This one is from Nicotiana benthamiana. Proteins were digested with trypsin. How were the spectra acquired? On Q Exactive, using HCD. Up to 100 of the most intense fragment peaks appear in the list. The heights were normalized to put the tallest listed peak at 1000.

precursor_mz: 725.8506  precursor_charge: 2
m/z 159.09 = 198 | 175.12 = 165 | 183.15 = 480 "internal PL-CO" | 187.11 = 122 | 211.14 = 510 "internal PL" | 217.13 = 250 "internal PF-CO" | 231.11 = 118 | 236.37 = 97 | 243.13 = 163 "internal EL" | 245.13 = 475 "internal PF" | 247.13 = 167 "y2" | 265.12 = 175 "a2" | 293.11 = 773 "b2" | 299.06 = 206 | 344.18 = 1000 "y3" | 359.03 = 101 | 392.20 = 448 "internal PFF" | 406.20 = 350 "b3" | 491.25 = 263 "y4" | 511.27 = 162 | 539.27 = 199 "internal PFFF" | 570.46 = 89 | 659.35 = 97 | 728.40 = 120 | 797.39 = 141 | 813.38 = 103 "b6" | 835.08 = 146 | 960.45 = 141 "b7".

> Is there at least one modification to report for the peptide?
Modifications to report: none.

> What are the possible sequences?
YELYPFFFPLD
Est. probability: 99%

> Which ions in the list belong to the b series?
b2, b3, b6 and b7.